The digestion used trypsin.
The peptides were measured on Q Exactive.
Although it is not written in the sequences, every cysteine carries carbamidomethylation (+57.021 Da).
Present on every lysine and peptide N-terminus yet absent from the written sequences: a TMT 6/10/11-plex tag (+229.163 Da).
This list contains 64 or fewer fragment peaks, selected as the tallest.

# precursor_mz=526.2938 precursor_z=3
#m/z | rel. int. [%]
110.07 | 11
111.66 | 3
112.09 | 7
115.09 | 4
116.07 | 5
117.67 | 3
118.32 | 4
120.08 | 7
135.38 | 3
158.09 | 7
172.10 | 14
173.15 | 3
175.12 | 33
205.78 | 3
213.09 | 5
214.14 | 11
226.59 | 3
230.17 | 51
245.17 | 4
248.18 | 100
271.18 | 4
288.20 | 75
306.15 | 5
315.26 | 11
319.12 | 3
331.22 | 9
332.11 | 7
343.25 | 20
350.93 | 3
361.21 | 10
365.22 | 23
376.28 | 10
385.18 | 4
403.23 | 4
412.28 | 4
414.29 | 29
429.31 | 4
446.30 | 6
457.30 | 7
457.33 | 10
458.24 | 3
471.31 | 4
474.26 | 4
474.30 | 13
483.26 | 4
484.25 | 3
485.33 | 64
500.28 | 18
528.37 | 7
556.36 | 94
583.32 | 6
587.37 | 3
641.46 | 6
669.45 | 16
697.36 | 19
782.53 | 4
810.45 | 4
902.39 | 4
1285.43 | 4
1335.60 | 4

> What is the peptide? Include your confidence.
1) IAAAILNT[Phospho]PDLR (prob. 0.99)

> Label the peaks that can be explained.
- R-NH3 immonium, 112.09
- y1-NH3, 158.09
- y1, 175.12
- internal-PD, 213.09
- tag ion, 230.17
- y2-NH3, 271.18
- y2, 288.20
- a1, 315.26
- b1, 343.25
- y3, 403.23
- b2, 414.29
- a3, 457.33
- y4-NH3, 483.26
- b3, 485.33
- y4, 500.28
- a4, 528.37
- b4, 556.36
- y5-H3PO4, 583.32
- a5, 641.46
- b5, 669.45
- y6-H3PO4, 697.36
- b6, 782.53
- y7-H3PO4, 810.45

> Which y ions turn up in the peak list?
y1, y2, y3 and y4.

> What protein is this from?
Aspartate aminotransferase, mitochondrial (GOT2, P00505), residues 326 to 337.